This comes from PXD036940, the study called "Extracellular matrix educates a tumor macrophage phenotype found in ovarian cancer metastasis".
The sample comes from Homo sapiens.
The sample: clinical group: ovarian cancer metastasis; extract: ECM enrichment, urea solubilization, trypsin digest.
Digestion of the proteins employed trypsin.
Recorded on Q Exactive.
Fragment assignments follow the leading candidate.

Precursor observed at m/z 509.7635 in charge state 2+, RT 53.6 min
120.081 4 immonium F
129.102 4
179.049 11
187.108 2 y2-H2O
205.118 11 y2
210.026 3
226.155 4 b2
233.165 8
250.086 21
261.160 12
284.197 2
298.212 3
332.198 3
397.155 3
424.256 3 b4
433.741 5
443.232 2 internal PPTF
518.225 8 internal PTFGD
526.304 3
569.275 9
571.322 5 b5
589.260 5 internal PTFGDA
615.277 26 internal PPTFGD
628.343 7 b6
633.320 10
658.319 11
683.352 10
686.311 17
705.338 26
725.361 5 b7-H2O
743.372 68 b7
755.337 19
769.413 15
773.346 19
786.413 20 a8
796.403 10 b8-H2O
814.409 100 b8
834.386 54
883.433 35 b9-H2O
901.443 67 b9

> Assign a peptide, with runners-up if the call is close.
KPPTFGDASV
Probability correct: 0.99

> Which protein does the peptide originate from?
ATP synthase F(1) complex subunit gamma, mitochondrial (ATP5F1C, P36542), residues 159 to 168.

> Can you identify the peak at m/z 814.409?
That's b8 at m/z 814.409, in other words the first 8 residues (KPPTFGDA), charge 1+.

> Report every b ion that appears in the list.
b2, b4, b5, b6, b7, b8 and b9.

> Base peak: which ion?
At m/z 814.409 the ion is b8, which denotes the first 8 residues (KPPTFGDA), charge 1+.